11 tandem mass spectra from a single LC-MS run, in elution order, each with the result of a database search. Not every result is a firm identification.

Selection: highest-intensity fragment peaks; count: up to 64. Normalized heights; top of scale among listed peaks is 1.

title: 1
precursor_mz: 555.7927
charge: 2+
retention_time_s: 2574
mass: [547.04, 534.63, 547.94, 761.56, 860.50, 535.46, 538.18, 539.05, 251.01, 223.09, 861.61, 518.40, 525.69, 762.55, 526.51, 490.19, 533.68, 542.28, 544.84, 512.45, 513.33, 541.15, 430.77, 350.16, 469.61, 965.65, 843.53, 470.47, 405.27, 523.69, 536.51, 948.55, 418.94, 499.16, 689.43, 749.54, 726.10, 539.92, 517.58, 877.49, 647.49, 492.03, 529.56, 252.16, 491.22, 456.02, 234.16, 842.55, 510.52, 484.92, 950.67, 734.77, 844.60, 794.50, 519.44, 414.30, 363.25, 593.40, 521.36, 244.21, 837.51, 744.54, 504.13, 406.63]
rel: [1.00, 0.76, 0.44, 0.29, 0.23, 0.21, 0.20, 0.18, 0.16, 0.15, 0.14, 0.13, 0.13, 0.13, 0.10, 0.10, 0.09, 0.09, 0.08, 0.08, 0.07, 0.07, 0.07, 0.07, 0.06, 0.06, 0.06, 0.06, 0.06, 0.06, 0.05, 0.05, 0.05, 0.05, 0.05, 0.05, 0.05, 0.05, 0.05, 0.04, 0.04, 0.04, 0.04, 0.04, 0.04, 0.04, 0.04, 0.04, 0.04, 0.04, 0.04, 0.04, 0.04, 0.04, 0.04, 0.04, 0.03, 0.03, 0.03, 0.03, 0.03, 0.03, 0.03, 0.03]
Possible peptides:
  SYVNELK(carb)SK	90%
Elemental formula: C48H79N13O17 | Error: -0.8 ppm | Organism: Bacillus subtilis | Neutral mass: 1109.571 Da | Stretches of unproven order: S1-Y2, S8-K9
Fragment annotation: y(2) 234.16, y(3) 405.27, y(4) 518.40, y(5) 647.49, y(6) 761.56, y(7) 860.50, b(2) 251.01, b(3) 350.16, b(5) 593.40, b(7) 877.49, y(7)-H2O 842.55, y(7)-NH3 843.53, a(2) 223.09, parent-H2O^2+ 547.04, y(4) 13C 519.44, y(6) 13C 762.55, y(7)-NH3 13C 844.60, y(7) 13C 861.61

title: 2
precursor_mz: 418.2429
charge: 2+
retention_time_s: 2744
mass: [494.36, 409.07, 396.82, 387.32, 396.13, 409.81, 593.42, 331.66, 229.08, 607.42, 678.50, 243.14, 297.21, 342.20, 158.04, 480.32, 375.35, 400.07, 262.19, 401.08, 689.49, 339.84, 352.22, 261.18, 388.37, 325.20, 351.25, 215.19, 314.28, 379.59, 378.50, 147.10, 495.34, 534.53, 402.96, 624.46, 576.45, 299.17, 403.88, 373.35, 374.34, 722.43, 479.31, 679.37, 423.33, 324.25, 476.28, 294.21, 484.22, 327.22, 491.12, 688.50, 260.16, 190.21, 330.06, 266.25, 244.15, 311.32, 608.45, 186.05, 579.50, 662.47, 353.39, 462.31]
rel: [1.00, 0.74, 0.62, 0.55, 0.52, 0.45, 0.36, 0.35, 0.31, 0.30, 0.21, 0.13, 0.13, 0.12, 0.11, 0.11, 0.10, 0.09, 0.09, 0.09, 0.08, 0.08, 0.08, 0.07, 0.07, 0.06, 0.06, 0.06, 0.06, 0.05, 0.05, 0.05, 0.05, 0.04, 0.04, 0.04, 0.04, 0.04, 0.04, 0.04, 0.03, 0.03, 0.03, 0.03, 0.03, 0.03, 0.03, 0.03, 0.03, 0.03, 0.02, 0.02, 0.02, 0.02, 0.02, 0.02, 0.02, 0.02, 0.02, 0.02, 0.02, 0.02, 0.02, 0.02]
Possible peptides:
  (carb)-NALPHLK	80%
  anything else	20%
Neutral mass: 834.471 Da
Fragment annotation: y(1) 147.10, y(2) 260.16, y(4) 494.36, y(5) 607.42, y(6) 678.50, y(6)^2+ 339.84, b(1) 158.04, b(2) 229.08, b(3) 342.20, b(5) 576.45, b(6) 689.49, y(2)-NH3 243.14, y(4)-H2O 476.28, b(3)-H2O 324.25, b(3)-NH3 325.20, a(3) 314.28, parent-H2O^2+ 409.07, y(4) 13C 495.34, y(5) 13C 608.45, y(6) 13C 679.37

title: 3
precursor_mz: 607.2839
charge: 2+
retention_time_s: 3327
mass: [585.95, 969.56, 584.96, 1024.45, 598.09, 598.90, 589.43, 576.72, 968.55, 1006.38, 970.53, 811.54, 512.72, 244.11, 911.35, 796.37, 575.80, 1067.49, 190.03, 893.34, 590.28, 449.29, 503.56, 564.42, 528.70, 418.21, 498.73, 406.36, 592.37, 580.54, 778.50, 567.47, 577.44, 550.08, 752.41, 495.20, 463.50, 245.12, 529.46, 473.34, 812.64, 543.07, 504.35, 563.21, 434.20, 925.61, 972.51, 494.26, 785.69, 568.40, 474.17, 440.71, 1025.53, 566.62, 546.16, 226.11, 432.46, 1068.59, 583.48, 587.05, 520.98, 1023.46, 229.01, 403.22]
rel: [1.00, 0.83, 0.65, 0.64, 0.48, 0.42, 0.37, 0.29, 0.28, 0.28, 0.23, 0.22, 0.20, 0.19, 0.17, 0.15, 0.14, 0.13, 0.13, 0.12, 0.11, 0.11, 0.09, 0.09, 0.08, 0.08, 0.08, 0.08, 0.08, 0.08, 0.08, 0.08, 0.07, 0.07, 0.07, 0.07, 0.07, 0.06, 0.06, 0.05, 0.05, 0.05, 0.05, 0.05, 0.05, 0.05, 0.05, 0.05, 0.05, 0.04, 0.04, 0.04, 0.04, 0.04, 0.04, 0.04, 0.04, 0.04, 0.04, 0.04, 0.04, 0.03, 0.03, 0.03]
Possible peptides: no confident match
Neutral mass: 1212.553 Da

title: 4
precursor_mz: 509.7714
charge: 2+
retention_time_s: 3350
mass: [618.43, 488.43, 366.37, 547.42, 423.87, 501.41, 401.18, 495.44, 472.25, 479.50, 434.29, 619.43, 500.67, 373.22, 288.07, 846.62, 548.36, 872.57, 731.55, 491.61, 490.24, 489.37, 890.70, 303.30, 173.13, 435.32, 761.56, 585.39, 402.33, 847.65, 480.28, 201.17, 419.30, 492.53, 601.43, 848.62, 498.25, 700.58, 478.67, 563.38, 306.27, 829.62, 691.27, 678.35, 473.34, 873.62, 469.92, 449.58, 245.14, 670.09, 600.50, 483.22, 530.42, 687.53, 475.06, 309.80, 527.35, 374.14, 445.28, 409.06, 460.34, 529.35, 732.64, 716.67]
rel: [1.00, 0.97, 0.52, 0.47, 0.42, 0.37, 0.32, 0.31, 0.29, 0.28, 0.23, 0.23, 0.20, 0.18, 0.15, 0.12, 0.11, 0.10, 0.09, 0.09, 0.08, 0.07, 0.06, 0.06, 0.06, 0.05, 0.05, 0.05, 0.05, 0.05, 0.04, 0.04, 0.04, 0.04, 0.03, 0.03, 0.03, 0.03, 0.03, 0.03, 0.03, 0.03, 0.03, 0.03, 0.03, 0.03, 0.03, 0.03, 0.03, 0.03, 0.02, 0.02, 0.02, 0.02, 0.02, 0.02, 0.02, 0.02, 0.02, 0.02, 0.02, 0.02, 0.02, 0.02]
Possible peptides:
  (carb)-EDIALMRK	90%
Elemental formula: C42H75N13O14S | Error: +0.5 ppm | Organism: Bacillus subtilis | Neutral mass: 1017.528 Da | Stretches of unproven order: none
Fragment annotation: y(2) 303.30, y(3) 434.29, y(4) 547.42, y(5) 618.43, y(5)^2+ 309.80, y(6) 731.55, y(6)^2+ 366.37, y(7) 846.62, y(7)^2+ 423.87, b(1) 173.13, b(2) 288.07, b(3) 401.18, b(4) 472.25, b(5) 585.39, b(7) 872.57, y(4)-NH3 530.42, y(5)-NH3 601.43, a(3) 373.22, parent-H2O^2+ 500.67, b(3) 13C 402.33, y(3) 13C 435.32, b(4) 13C 473.34, y(4) 13C 548.36, y(5) 13C 619.43, y(6) 13C 732.64, y(7) 13C 847.65, b(7) 13C 873.62

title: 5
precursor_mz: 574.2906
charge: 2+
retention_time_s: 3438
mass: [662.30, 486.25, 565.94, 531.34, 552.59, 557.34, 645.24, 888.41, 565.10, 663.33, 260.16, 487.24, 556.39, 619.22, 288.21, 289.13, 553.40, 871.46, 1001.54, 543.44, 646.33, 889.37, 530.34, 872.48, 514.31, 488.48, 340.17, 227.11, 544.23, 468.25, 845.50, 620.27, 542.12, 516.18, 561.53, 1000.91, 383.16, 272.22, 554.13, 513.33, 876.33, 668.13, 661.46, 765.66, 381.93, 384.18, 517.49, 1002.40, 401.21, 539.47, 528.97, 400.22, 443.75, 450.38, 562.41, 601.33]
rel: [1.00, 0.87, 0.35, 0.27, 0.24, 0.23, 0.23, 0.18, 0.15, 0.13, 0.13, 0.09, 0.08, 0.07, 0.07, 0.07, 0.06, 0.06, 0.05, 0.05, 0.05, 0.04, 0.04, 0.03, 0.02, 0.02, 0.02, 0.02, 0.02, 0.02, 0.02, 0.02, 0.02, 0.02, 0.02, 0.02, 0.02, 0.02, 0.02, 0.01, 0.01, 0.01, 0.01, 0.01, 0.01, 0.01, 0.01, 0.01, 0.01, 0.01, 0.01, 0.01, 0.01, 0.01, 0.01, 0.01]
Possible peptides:
  (carb)-REAFDPEIK	80%
  anything else	20%
Neutral mass: 1146.567 Da
Fragment annotation: y(2) 260.16, y(4) 486.25, b(5) 662.30, b(7) 888.41, b(8) 1001.54, y(4)-H2O 468.25, b(4)-NH3 530.34, b(5)-NH3 645.24, b(7)-NH3 871.46, parent-H2O^2+ 565.10, y(4) 13C 487.24, b(5)-NH3 13C 646.33, b(5) 13C 663.33, b(7)-NH3 13C 872.48, b(7) 13C 889.37, b(8) 13C 1002.40

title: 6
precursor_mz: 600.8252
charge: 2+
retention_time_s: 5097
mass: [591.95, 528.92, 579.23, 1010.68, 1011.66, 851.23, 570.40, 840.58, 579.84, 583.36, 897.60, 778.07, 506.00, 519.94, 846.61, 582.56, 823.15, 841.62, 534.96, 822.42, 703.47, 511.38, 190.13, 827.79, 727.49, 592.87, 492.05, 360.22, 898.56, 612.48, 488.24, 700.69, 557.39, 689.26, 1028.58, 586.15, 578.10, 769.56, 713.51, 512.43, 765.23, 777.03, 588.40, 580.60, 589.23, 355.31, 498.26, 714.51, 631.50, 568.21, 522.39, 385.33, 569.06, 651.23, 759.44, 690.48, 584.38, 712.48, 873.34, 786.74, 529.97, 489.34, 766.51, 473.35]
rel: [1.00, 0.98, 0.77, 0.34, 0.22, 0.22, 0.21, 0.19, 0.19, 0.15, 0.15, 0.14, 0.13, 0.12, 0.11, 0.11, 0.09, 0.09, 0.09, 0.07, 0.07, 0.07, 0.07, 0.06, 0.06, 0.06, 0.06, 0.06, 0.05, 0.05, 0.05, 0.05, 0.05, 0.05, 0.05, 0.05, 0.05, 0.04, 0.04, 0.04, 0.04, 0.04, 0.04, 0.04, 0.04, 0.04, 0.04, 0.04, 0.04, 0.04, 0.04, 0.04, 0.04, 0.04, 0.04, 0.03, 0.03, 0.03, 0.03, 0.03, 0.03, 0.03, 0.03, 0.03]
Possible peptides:
  (carb)-TPLSQYLAHK	75%
  anything else	25%
Neutral mass: 1199.636 Da
Fragment annotation: y(5) 631.50, y(6) 759.44, y(9)^2+ 528.92, b(5) 570.40, y(9)-H2O^2+ 519.94, y(7) or b(7) 846.61, parent-H2O^2+ 591.95

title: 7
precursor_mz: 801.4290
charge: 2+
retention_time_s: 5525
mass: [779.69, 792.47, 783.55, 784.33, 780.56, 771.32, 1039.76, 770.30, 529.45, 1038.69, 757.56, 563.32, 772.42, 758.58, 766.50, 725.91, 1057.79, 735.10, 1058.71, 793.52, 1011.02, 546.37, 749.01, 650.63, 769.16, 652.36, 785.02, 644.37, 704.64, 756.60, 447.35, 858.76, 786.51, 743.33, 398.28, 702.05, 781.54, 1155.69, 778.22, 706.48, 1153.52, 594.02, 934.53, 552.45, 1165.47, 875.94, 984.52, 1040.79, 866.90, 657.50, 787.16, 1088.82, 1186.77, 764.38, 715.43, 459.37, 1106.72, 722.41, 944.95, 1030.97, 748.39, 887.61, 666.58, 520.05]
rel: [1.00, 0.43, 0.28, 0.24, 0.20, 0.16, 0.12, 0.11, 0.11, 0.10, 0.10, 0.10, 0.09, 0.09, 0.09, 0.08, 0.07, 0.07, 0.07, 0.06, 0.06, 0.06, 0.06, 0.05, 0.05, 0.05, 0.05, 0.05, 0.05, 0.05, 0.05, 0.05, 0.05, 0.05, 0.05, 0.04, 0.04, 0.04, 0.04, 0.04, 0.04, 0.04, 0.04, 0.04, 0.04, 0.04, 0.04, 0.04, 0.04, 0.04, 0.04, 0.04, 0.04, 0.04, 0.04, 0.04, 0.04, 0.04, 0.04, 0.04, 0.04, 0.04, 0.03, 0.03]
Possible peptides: no confident match
Neutral mass: 1600.843 Da

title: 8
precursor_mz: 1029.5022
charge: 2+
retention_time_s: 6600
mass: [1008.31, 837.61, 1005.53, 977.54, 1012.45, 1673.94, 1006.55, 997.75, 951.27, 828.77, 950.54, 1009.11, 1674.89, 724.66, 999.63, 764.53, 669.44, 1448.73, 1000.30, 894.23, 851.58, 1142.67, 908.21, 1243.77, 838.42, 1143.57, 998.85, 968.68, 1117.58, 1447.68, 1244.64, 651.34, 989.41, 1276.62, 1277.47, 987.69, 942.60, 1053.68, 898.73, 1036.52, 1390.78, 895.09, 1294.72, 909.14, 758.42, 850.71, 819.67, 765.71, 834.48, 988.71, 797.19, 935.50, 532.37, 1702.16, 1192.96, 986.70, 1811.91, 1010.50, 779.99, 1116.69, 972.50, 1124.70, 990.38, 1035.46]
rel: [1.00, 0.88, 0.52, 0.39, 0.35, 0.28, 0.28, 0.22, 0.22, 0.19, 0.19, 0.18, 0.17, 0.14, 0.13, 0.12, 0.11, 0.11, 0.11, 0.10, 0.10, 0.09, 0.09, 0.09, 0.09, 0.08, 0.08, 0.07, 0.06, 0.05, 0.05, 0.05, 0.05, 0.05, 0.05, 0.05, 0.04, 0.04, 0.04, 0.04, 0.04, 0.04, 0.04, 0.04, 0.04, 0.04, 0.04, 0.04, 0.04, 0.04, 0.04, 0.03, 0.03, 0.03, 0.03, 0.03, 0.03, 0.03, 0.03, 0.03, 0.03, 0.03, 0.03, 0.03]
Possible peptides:
  (carb)-DLLPEGFTHPGSPNGTFTK	60%
  anything else	40%
Neutral mass: 2056.990 Da
Fragment annotation: y(7) 764.53, y(8) 851.58, y(10) 1005.53, y(11) 1142.67, y(12) 1243.77, y(13) 1390.78, y(14) 1447.68, y(14)^2+ 724.66, y(16) 1673.94, y(16)^2+ 837.61, y(17)^2+ 894.23, y(18)^2+ 950.54, b(9) 1053.68, b(12) 1294.72, y(8)-NH3 834.48, y(10)-H2O 987.69, y(11)-H2O 1124.70, y(15)-H2O^2+ 779.99, b(12)-H2O 1276.62, y(7) 13C 765.71, y(10)-H2O 13C 988.71, y(10) 13C 1006.55, y(12) 13C 1244.64, b(12)-H2O 13C 1277.47, y(16) 13C 1674.89

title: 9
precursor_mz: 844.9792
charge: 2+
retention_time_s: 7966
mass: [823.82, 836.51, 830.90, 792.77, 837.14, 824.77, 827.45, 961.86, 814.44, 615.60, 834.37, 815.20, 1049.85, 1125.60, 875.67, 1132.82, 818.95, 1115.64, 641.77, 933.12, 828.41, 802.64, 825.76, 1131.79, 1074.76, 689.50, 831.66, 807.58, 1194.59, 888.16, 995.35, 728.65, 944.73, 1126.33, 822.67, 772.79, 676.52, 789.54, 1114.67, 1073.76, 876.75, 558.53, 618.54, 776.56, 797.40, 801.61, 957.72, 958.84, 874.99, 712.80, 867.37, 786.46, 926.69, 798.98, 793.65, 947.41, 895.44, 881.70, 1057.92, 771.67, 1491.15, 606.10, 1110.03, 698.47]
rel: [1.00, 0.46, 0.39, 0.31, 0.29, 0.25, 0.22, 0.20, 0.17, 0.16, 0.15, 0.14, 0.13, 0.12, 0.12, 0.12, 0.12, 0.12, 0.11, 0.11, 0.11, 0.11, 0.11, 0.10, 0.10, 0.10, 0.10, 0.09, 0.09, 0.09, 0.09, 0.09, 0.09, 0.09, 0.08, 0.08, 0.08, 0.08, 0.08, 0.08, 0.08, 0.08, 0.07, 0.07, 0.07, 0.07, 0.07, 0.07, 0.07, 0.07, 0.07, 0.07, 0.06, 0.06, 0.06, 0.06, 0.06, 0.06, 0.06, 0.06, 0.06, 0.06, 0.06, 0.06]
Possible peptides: not identified
Neutral mass: 1687.944 Da

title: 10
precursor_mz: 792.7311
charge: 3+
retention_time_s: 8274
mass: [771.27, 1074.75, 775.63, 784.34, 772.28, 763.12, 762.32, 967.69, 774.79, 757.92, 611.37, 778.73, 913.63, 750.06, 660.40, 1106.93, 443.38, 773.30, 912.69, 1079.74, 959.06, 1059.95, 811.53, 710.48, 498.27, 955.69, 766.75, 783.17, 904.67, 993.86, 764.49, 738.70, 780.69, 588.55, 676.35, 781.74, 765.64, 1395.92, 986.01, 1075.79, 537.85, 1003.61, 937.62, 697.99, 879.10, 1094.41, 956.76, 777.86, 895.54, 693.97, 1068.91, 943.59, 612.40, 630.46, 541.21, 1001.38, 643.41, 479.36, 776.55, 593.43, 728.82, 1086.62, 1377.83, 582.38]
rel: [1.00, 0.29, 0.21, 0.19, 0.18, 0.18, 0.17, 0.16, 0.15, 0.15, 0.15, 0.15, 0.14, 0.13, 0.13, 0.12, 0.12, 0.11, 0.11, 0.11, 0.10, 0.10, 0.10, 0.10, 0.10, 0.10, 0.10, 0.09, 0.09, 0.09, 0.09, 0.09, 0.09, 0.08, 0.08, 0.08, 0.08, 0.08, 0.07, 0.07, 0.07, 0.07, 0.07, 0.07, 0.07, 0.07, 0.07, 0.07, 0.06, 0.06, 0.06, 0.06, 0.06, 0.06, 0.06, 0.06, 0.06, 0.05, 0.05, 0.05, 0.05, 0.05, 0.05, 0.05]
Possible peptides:
  (carb)-TLNAC(cam)GIEVAETPSVMGETLIK	40%
  anything else	60%
Neutral mass: 2375.171 Da
Fragment annotation: y(10) 1074.75, y(10)^2+ 537.85, y(11)^2+ 588.55, y(18)^2+ 967.69, y(20)^2+ 1059.95, b(4) 443.38, b(9) 1001.38, b(21)-H2O^2+ 1106.93, y(6) or b(6) 660.40, y(10) 13C 1075.79

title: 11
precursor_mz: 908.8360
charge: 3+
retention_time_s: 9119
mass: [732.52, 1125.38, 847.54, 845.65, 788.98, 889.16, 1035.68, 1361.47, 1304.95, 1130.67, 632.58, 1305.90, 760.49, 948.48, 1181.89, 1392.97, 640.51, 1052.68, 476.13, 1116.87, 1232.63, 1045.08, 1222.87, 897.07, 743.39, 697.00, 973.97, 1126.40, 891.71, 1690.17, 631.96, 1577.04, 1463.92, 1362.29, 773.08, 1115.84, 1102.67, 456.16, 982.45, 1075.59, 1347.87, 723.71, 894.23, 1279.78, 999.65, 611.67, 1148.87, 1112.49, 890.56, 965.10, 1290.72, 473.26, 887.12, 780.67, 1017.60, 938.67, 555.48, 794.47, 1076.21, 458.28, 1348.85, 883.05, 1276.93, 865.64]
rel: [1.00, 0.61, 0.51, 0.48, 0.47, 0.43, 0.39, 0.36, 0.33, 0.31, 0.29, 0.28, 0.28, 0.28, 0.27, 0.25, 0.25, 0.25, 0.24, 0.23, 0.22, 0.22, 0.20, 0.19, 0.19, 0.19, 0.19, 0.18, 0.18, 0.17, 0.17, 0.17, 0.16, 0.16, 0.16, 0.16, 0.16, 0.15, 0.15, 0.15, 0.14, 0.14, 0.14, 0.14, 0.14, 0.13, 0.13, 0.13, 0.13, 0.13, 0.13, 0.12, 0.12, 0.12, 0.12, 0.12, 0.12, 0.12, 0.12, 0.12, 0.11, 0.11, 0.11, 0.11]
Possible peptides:
  (carb)-SNEVPRVLNGLGIAIISTSQGVLTDK	65%
  anything else	35%
Neutral mass: 2723.486 Da
Fragment annotation: y(6) 632.58, y(7) 760.49, y(8) 847.54, y(9) 948.48, y(10) 1035.68, y(11) 1148.87, y(18)^2+ 894.23, b(4) 473.26, b(8) 938.67, b(9) 1052.68, b(10)^2+ 555.48, b(11) 1222.87, b(12) 1279.78, b(12)^2+ 640.51, b(13) 1392.97, b(13)^2+ 697.00, b(14) 1463.92, b(14)^2+ 732.52, b(15) 1577.04, b(15)^2+ 788.98, b(16) 1690.17, b(16)^2+ 845.65, b(17)^2+ 889.16, b(21)^2+ 1075.59, b(22)^2+ 1125.38, b(23)^2+ 1181.89, y(4)-H2O 458.28, y(10)-H2O 1017.60, y(11)-H2O 1130.67, y(14)^2+ or b(14)-H2O^2+ 723.71

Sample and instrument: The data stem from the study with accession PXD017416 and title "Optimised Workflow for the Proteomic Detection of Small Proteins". The sample is from Bacillus subtilis subsp. subtilis str. 168. Recorded for this sample: strain: 168 trp+; material: cells; extract: Lys-C digest; method: LTQ Orbitrap Elite, CID. Fragmented using CID. Expect fragment mass errors of up to 0.5 m/z.